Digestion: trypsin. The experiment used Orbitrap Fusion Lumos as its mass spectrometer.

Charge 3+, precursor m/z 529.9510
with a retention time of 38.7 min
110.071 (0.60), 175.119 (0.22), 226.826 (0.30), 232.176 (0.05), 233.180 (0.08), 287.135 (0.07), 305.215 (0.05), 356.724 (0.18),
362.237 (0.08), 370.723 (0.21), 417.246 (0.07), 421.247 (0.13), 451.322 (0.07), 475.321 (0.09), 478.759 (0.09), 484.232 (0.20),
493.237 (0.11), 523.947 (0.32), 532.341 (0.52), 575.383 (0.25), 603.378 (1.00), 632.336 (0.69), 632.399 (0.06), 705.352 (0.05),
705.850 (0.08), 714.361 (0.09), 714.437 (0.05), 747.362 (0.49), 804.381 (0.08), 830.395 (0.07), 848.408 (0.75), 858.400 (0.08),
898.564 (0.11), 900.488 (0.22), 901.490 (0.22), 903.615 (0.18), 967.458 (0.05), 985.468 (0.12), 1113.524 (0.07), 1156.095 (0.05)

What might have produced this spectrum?
(tmtpro)-GLGAHTDSGALER, confident

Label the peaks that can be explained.
175.119 is y1; 417.246 is y3; 632.336 is y6; 747.362 is y7; 848.408 is y8; 985.468 is y9; 493.237 is y9(2+); 1113.524 is y11; 362.237 is b1; 475.321 is b2; 532.341 is b3; 603.378 is b4; 370.723 is b5(2+); 421.247 is b6(2+); 478.759 is b7(2+); 287.135 is y2-NH3; 830.395 is y8-H2O; 967.458 is y9-H2O; 484.232 is y9-H2O(2+); 575.383 is a4; 523.947 is prec-H2O(3+); 110.071 is immonium H; 305.215 is intact tag

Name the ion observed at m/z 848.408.
The ion y8 accounts for m/z 848.408: the last 8 residues (TDSGALER), charge 1+.

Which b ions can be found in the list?
b1, b2, b3, b4, b5, b6 and b7.

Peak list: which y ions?
y1, y3, y6, y7, y8, y9 and y11.